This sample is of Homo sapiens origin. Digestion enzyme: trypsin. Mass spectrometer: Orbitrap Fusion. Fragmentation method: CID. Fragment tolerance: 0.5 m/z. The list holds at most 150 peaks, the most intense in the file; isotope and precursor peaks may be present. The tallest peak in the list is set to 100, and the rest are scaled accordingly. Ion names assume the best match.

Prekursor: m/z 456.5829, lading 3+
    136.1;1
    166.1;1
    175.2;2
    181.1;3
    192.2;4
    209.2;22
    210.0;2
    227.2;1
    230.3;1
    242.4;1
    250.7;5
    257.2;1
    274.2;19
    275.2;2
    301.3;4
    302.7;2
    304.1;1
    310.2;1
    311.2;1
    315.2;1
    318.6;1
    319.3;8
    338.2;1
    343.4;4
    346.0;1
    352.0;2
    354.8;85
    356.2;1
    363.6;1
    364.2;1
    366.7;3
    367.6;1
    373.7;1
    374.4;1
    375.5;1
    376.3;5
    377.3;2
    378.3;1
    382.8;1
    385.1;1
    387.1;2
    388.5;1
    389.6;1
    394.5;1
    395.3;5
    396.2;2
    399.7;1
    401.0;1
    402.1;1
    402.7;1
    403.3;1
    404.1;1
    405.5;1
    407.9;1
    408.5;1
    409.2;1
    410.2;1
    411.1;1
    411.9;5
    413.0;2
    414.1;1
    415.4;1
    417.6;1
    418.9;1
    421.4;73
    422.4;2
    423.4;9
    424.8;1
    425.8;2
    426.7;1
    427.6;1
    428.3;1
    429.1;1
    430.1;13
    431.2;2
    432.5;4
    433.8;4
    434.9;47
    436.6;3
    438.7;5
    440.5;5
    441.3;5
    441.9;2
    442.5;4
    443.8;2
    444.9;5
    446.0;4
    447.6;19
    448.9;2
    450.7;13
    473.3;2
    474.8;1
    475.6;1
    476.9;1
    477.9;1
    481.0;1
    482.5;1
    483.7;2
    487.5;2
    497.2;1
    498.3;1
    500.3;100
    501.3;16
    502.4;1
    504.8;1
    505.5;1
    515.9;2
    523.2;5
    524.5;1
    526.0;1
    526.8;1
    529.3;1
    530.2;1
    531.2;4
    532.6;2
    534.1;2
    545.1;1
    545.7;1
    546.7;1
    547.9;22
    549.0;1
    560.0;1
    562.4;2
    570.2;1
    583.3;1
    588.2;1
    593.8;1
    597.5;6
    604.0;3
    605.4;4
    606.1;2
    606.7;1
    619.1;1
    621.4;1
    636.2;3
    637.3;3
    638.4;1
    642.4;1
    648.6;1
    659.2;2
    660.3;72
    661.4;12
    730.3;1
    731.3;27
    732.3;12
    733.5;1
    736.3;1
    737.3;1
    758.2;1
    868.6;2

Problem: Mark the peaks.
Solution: 175.2 -> y1+; 274.2 -> y2+; 500.3 -> y4+; 637.3 -> y5+; 319.3 -> y5++; 354.8 -> y6++; 301.3 -> b1+; 660.3 -> b4+; 731.3 -> b5+; 868.6 -> b6+; 434.9 -> b6++; 547.9 -> b8++; 597.5 -> b9++; 450.7 -> precursor-H2O+++; 501.3 -> y4+ iso1; 638.4 -> y5+ iso1; 661.4 -> b4+ iso1; 732.3 -> b5+ iso1

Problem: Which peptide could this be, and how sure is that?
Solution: [TMT6plex]-AMLDAHPEVR
Estimated probability: 99%

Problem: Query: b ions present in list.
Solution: b1, b4, b5, b6, b8 and b9.

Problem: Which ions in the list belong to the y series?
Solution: y1, y2, y4, y5 and y6.